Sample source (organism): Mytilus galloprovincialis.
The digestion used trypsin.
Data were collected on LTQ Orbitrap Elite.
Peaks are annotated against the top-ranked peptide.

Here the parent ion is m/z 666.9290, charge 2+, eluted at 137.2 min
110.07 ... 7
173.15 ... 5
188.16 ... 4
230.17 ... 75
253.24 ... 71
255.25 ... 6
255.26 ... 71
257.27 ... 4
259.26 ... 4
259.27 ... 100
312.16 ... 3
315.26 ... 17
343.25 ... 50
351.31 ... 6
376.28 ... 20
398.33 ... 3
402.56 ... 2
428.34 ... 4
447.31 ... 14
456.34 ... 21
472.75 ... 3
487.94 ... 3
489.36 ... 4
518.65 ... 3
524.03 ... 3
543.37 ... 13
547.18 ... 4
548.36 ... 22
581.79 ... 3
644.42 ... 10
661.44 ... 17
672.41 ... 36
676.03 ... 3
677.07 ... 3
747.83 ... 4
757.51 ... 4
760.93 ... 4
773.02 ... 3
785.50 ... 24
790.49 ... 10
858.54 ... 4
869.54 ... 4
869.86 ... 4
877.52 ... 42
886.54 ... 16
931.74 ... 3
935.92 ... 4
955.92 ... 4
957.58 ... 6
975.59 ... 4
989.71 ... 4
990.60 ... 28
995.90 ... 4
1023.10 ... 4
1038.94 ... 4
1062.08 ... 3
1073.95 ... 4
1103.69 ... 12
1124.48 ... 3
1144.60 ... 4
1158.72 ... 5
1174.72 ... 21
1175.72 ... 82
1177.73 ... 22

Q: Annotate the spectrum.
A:
376.28  y1 +K(tmt)
447.31  y2 +A
548.36  y3 +T
661.44  y4 +L
790.49  y5 +E
877.52  y6 +S
990.60  y7 +I
343.25  b1 +(tmt)-L
456.34  b2 +I
543.37  b3 +S
672.41  b4 +E
785.50  b5 +L
886.54  b6 +T
957.58  b7 +A
644.42  y4-NH3
315.26  a1
428.34  a2
757.51  a5
858.54  a6
230.17  intact tag

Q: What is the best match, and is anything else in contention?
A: (tmt)-LISELTAK(tmt) (0.98)

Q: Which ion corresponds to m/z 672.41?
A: The annotation at m/z 672.41 is b4, which stands for the first 4 residues (LISE), charge 1+.

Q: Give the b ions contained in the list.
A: b1, b2, b3, b4, b5, b6 and b7.

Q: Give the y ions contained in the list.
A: y1, y2, y3, y4, y5, y6 and y7.

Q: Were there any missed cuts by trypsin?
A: No missed sites.